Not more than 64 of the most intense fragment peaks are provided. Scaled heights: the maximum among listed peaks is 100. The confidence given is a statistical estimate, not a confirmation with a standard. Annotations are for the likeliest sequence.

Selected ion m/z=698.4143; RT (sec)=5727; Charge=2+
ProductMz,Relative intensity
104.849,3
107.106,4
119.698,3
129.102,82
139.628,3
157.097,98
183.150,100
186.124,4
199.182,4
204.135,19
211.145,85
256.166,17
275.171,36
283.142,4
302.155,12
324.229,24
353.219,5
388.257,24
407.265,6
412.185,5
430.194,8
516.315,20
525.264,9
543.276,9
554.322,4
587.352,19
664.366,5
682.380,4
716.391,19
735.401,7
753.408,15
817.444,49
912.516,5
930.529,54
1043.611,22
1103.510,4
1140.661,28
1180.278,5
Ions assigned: a1 at 129.102, b1 at 157.097, PL-CO internal at 183.150, y2-H2O at 186.124, y2 at 204.135, PL internal at 211.145, b2 at 256.166, y3 at 275.171, PLL internal at 324.229, b3 at 353.219, y4 at 388.257, y6 at 516.315, PLLTE internal at 554.322, y7 at 587.352, y8 at 716.391, y9 at 817.444, y10-H2O at 912.516, y10 at 930.529, y11 at 1043.611, y12 at 1140.661
Proposed peptide: (carb)-LVPLLTEAGAIAGK - 0.85
Elemental formula: C63H110N16O19
Protein's organism: Arabidopsis thaliana
Measured neutral mass: 1394.814 Da

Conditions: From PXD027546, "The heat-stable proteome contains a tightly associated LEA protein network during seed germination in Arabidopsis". Material from Arabidopsis thaliana was analysed. The study follows Arabidopsis seed germination over 72 hours, from dry seed through 24, 36, 48, 60 and 72 hours after imbibition. It focuses on the heat-stable proteome, including late embryogenesis abundant proteins, alongside primary metabolites. Three biological replicates per time point were used for proteomics. Protease: trypsin. The instrument was Q Exactive HF, and the fragmentation method was HCD.